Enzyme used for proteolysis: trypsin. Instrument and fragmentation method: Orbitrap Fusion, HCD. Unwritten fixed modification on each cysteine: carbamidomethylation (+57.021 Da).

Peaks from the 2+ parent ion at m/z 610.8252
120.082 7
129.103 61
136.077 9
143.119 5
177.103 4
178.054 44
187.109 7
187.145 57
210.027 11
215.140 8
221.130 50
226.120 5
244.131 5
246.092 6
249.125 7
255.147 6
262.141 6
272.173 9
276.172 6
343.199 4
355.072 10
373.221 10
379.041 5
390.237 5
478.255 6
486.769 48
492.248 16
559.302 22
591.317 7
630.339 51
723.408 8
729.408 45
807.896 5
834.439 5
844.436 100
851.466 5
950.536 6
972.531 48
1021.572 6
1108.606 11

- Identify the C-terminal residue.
  Arginine, symbol R.

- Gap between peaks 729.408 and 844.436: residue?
  The observed gap, 115.028, agrees with the residue mass of aspartate (D), 115.027.

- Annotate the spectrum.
  272.173: y2 +PR, 373.221: y3 +T, 559.302: y4 +W, 630.339: y5 +A, 729.408: y6 +V, 844.436: y7 +D, 972.531: y8 +K, 486.769: y8++, 249.125: b2 +TF, 492.248: b4 +KD, 591.317: b5 +V, 255.147: y2-NH3, 478.255: y8-NH3++, 221.130: a2, 244.131: int. KD, 276.172: int. FK, 343.199: int. KDV, 120.082: F immonium

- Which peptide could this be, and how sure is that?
  TFKDVAWTPR
Reliability: 99%